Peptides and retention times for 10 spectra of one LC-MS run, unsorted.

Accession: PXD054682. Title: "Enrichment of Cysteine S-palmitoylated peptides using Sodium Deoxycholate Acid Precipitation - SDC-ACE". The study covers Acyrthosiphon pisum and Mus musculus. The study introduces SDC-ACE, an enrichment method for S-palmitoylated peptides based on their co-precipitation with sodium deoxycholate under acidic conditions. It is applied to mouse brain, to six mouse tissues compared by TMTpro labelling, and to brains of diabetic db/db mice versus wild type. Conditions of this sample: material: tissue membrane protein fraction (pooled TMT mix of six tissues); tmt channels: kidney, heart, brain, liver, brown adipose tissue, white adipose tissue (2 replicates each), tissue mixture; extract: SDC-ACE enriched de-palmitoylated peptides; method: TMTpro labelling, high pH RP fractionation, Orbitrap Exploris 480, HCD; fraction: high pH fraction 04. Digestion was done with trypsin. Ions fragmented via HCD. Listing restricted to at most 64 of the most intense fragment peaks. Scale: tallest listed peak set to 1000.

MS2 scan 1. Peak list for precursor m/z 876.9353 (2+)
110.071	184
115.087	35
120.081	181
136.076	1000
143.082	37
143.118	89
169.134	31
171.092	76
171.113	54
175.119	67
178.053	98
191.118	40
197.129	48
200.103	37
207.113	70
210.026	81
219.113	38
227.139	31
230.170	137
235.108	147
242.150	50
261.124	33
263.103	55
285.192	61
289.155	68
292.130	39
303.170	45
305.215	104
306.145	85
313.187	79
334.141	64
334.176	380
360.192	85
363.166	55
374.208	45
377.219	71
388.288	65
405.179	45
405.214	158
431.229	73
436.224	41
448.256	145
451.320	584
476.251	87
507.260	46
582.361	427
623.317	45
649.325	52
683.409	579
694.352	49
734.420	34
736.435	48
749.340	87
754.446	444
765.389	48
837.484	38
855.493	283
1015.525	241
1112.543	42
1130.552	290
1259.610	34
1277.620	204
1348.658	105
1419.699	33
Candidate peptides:
1) GLYAAFDC[+57.0215]TATMK[+304.2071] (confident, 99%)
Matched peaks: internal AA-CO (115.09), immonium F (120.08), immonium Y (136.08), internal AA (143.08), a2+ (143.12), b2+ (171.11), internal AF-CO (191.12), internal YA-CO (207.11), internal AF (219.11), internal YA (235.11), internal FD (263.10), intact tag (305.22), internal YAA (306.15), internal AFD (334.14), b3+ (334.18), a4+ (377.22), internal AAFD (405.18), b4+ (405.21), a5+ (448.26), y1+ (451.32), b5+ (476.25), y2+ (582.36), b6+ (623.32), y3+ (683.41), y4-H2O+ (736.44), y4+ (754.45), y5-H2O+ (837.48), y5+ (855.49), y6+ (1015.53), y7-H2O+ (1112.54), y7+ (1130.55), y8-H2O+ (1259.61), y8+ (1277.62), y9+ (1348.66), y10+ (1419.70)
Elution time: 71.9 minutes

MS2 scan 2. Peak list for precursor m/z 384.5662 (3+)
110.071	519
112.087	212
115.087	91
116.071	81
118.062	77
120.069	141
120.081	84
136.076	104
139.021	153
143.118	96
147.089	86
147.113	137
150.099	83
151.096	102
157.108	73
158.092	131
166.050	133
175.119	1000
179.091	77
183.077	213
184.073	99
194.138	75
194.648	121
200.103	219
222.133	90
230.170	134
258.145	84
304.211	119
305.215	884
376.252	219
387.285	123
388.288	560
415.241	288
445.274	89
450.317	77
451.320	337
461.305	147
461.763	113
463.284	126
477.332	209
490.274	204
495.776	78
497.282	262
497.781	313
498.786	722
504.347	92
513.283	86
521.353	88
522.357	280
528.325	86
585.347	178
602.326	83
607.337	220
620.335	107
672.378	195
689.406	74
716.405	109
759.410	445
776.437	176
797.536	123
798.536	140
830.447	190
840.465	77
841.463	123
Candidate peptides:
1) [+304.2071]-ASSGLTRR (confident, 98%)
Matched peaks: immonium R-NH3 (112.09), y1-H2O+ (157.11), y1-NH3+ (158.09), y1+ (175.12), internal SGL (258.15), intact tag (305.22), b1+ (376.25), y3-NH3+ (415.24), b2-H2O+ (445.27), b2+ (463.28), y4-NH3+ (528.33), y5-NH3+ (585.35), b4+ (607.34), y6-NH3+ (672.38), y6+ (689.41), y7-NH3+ (759.41), y7+ (776.44)
Elution time: 28.9 minutes

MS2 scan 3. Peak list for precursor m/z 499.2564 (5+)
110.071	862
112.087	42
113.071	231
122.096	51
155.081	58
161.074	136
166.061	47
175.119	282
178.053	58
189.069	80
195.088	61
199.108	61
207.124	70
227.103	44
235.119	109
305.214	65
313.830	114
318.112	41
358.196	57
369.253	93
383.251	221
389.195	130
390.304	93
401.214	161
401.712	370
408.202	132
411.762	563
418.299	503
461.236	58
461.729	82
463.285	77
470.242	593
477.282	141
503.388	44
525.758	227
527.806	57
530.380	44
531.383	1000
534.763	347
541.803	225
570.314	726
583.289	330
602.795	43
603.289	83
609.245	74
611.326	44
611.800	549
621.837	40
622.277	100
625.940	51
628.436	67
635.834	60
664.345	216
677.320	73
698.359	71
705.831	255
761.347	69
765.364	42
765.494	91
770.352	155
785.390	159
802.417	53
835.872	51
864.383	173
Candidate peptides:
1) [+304.2071]-LLPHGMEGMGPEHSSARPER (confident, 99%)
Matched peaks: immonium H (110.07), immonium R-NH3 (112.09), internal GP (155.08), internal GM-CO (161.07), y1+ (175.12), internal GM (189.07), internal HG (195.09), internal PE-CO (199.11), internal PH-CO (207.12), internal PE (227.10), internal PH (235.12), intact tag (305.21), y8+++ (313.83), internal GME (318.11), y6++ (358.20), b4++ (383.25), y10+++ (389.20), a1+ (390.30), y3+ (401.21), y7++ (401.71), y11+++ (408.20), b5++ (411.76), b1+ (418.30), y8-H2O++ (461.24), y8-NH3++ (461.73), y8++ (470.24), b6++ (477.28), a2+ (503.39), y9-H2O++ (525.76), b2+ (531.38), y9++ (534.76), b7++ (541.80), b8++ (570.31), y10++ (583.29), y11-H2O++ (602.80), y11-NH3++ (603.29), internal PHGMEG (609.25), y5-NH3+ (611.33), y11++ (611.80), y17+++ (622.28), b3+ (628.44), b9++ (635.83), b10++ (664.35), y12++ (677.32), y6-NH3+ (698.36), y13++ (705.83), y14-H2O++ (761.35), b4+ (765.49), y14++ (770.35), y7-NH3+ (785.39), y7+ (802.42), y15++ (835.87), y16++ (864.38)
Elution time: 54.7 minutes

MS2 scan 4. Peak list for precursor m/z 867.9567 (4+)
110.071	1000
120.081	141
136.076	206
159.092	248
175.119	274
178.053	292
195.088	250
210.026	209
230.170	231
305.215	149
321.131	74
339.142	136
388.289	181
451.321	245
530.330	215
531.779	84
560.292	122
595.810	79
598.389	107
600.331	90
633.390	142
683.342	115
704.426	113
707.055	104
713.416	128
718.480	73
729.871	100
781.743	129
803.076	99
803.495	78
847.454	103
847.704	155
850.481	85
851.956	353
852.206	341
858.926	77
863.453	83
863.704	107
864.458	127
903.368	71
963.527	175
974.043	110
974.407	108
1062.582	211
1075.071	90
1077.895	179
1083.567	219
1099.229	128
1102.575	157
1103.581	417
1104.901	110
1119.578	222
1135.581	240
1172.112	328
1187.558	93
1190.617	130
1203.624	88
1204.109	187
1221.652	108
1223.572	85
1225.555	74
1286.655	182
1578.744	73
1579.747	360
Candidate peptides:
1) EAK[+304.2071]AC[+57.0215]VVHGSDLK[+304.2071]DM[+15.9949]TSEQLDEILR (confident, 99%)
Matched peaks: immonium H (110.07), y1+ (175.12), intact tag (305.22), y4+ (530.33), b8++ (600.33), b3+ (633.39), b4+ (704.43), b14+++ (707.06), b11++ (729.87), y18+++ (803.08), p-CH4SO++++ (851.96), p-CH4SO++++ M+1 (852.21), p-H2O++++ (863.45), p-NH3++++ (863.70), b5+ (864.46), b6+ (963.53), y9+ (1102.58), y17-CH4SO++ (1103.58), y17++ (1135.58), y18-CH4SO++ (1172.11), y10+ (1203.62), y18++ (1204.11), y11-CH4SO+ (1286.66)
Elution time: 72.1 minutes

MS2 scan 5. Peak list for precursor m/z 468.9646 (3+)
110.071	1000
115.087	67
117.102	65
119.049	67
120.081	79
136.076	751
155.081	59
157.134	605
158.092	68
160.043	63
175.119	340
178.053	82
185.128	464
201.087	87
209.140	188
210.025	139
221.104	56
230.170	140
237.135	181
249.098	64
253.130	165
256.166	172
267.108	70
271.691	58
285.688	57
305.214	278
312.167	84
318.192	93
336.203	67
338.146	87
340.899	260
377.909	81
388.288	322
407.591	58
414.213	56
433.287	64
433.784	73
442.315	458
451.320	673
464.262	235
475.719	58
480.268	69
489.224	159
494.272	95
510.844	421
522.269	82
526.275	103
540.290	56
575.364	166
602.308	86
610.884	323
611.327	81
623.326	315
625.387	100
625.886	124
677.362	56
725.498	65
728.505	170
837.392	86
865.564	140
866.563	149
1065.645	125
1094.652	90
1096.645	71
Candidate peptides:
1) ALAEHK[+304.2071]K[+304.2071] (confident, 98%)
Matched peaks: immonium H (110.07), a2+ (157.13), b2+ (185.13), b3+ (256.17), intact tag (305.21), internal AEH (338.15), y5+++ (407.59), y2++ (442.32), y1+ (451.32), a5+ (494.27), y3++ (510.84), b5+ (522.27), y4++ (575.36), y5++ (610.88)
Elution time: 32.0 minutes

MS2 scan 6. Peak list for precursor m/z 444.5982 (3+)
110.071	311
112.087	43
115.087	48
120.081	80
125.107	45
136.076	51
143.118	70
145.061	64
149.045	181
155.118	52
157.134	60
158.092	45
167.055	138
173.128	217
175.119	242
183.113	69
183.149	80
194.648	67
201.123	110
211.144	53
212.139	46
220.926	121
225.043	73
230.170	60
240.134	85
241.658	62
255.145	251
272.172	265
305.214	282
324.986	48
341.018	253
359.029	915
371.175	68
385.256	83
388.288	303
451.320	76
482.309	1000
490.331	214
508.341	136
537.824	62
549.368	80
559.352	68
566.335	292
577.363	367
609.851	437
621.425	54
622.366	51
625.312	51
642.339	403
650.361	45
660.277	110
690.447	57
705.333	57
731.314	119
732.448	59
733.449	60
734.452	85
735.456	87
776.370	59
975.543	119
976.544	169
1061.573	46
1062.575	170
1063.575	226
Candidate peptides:
1) LSGK[+304.2071]C[+57.0215]PLPR (confident, 99%)
Matched peaks: immonium R-NH3 (112.09), y1-NH3+ (158.09), a2+ (173.13), y1+ (175.12), b2-H2O+ (183.11), b2+ (201.12), b3-H2O+ (240.13), y4++ (241.66), y2-NH3+ (255.15), y2+ (272.17), intact tag (305.21), internal C[+57.0215]PL (371.18), y3+ (385.26), y4+ (482.31), y6++ (537.82), internal SGK[+304.2071]-H2O (559.35), y7++ (566.34), internal SGK[+304.2071] (577.36), y8++ (609.85), y5-NH3+ (625.31), y5+ (642.34), internal GK[+304.2071]C[+57.0215] (650.36), b4+ (690.45)
Elution time: 42.8 minutes

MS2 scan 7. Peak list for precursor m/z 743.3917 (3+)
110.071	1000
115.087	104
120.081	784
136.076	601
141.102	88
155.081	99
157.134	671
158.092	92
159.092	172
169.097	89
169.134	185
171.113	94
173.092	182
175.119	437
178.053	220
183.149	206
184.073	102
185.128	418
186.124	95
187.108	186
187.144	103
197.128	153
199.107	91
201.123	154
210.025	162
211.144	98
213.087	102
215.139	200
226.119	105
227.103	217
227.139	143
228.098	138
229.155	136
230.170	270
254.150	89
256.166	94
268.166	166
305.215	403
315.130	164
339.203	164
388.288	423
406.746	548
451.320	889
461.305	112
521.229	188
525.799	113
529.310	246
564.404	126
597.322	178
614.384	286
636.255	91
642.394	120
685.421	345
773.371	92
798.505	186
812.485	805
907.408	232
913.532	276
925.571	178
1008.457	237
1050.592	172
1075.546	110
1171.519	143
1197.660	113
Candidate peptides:
1) AIATLMSDEVFHDIAYK[+304.2071] (confident, 99%)
Matched peaks: immonium H (110.07), immonium F (120.08), immonium Y (136.08), internal AT-H2O (155.08), a2+ (157.13), internal AT (173.09), b2+ (185.13), internal TL-CO (187.14), internal TL-H2O (197.13), internal TL (215.14), b3+ (256.17), intact tag (305.22), b4-H2O+ (339.20), y1+ (451.32), y6++ (525.80), y2+ (614.38), y3+ (685.42), y4+ (798.51), y5+ (913.53), y6+ (1050.59), y7+ (1197.66)
Elution time: 85.8 minutes

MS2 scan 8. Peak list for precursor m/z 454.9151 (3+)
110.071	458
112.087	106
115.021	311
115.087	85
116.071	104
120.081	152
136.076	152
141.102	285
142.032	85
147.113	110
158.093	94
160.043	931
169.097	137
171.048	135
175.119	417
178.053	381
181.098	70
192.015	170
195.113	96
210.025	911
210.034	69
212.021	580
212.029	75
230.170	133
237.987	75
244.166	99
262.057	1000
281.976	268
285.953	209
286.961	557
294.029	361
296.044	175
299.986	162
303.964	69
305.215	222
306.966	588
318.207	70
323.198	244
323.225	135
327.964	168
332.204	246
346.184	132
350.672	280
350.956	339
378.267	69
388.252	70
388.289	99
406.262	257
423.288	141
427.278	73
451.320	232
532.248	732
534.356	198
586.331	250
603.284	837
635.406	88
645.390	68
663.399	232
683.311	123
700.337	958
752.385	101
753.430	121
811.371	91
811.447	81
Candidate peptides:
1) TK[+304.2071]EPAGENGR (confident, 99%)
Matched peaks: immonium R-NH3 (112.09), y1-NH3+ (158.09), y1+ (175.12), intact tag (305.22), b3-H2O++ (323.20), b3++ (332.20), y3+ (346.18), y7++ (350.67), y5+ (532.25), b2+ (534.36), y6+ (603.28), a3+ (635.41), b3-H2O+ (645.39), b3+ (663.40), y7-NH3+ (683.31), y7+ (700.34), y8-H2O+ (811.37)
Elution time: 21.0 minutes

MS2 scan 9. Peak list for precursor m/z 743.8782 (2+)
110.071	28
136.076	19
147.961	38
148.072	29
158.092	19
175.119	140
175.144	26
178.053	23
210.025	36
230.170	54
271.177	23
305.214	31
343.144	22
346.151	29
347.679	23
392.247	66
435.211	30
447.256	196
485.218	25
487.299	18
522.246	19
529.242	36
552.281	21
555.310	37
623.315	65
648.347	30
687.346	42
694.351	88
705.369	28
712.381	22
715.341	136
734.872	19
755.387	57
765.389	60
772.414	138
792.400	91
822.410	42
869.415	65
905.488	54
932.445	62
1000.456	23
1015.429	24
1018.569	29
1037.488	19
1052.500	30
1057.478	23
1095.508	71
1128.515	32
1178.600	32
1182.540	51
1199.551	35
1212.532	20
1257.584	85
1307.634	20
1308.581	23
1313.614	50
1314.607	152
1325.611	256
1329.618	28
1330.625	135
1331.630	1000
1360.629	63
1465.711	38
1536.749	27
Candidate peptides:
1) [+304.2071]-SYC[+57.0215]PGMGAALR (confident, 99%)
Matched peaks: immonium Y (136.08), y1-NH3+ (158.09), y1+ (175.12), y2-NH3+ (271.18), intact tag (305.21), internal PGMG (343.14), b1+ (392.25), internal PGMGAA (485.22), y5+ (487.30), b2+ (555.31), a3+ (687.35), b3+ (715.34), p-H2O++ (734.87), y8-NH3+ (755.39), y8+ (772.41), b5+ (869.42), y9+ (932.45), b6+ (1000.46), b7+ (1057.48), y10+ (1095.51), b8+ (1128.52), b9+ (1199.55)
Elution time: 57.5 minutes

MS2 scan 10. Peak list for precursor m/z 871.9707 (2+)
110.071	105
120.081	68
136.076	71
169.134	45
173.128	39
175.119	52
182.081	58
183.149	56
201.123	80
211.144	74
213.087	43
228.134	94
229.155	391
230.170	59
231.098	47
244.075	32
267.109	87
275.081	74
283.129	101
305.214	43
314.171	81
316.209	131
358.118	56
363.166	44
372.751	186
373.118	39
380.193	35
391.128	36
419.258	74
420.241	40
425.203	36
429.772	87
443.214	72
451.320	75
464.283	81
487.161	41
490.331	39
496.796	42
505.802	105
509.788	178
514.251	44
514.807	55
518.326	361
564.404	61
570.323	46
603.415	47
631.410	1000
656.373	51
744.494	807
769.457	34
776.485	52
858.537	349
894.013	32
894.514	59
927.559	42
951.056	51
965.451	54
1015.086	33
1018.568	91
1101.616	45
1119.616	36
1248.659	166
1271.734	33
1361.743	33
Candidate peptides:
1) [+304.2071]-NVIINC[+57.0215]TELVTY (confident, 99%)
Matched peaks: immonium Y (136.08), internal VT-CO (173.13), y1+ (182.08), internal VT (201.12), internal TE-H2O (213.09), internal IN (228.13), internal TE (231.10), internal NC[+57.0215] (275.08), y2+ (283.13), intact tag (305.21), internal C[+57.0215]TE-H2O (373.12), internal C[+57.0215]TE (391.13), b1+ (419.26), a2+ (490.33), b2+ (518.33), a3+ (603.42), b3+ (631.41), b4+ (744.49), b5+ (858.54), b6+ (1018.57), b7+ (1119.62), b8+ (1248.66), b9+ (1361.74)
Elution time: 85.8 minutes